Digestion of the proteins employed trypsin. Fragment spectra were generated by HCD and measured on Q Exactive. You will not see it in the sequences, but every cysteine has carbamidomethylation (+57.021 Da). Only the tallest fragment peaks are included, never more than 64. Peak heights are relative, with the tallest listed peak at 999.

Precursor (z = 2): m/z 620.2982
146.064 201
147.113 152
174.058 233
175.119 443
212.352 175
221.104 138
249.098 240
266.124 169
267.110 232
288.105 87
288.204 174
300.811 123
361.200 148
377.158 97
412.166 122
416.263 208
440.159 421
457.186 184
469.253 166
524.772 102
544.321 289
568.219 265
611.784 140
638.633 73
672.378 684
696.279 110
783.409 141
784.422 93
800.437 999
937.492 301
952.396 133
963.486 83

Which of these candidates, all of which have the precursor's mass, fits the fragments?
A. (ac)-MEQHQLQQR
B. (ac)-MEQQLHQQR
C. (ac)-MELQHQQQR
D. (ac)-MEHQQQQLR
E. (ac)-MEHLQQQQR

D, which is (ac)-MEHQQQQLR.

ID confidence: 99%
Identified fragments:
146.064  a1
174.058  b1
175.119  y1
249.098  internal EH-H2O
266.124  internal HQ
267.110  internal EH
288.204  y2
412.166  a3
416.263  y3
440.159  b3
469.253  y7++
524.772  y8-H2O++
544.321  y4
568.219  b4
611.784  precursor-NH3++
672.378  y5
696.279  b5
783.409  y6-NH3
800.437  y6
937.492  y7
952.396  b7